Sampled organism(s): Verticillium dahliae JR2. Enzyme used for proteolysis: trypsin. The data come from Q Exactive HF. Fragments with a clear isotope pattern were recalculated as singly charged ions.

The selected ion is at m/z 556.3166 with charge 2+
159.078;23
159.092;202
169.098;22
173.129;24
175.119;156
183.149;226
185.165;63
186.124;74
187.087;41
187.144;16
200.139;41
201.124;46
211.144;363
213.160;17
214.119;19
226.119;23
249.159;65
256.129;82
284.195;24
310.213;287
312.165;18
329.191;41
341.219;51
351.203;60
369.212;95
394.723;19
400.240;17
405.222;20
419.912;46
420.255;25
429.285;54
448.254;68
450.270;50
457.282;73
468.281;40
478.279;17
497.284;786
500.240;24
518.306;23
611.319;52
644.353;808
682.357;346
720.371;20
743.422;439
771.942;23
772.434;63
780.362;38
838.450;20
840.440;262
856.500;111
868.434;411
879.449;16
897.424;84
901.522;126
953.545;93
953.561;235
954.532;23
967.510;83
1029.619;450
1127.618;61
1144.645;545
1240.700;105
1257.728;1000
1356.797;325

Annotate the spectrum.
* 175.12 = y1
* 329.19 = y3
* 497.28 = y5
* 644.35 = y6
* 743.42 = y7
* 856.50 = y8
* 953.56 = y9
* 159.08 = b2
* 256.13 = b3
* 369.21 = b4
* 468.28 = b5
* 312.17 = y3-NH3
* 351.20 = b4-H2O
* 450.27 = b5-H2O
* 341.22 = a4
* 226.12 = int. APG
* 310.21 = int. PLV
* 457.28 = int. PLVF

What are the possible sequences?
SAPLVFPAPGR [99%]

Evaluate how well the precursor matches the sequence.
The deviation from the calculated m/z of 556.3166 is +0.1 ppm.

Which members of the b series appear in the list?
b2, b3, b4 and b5.

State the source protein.
Acyl-protein thioesterase 1 (BJF96_g5305, A0A2J8DYI4), residues 64 to 74.

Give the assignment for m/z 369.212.
m/z 369.212 is b4: the first 4 residues (SAPL), charge 1+.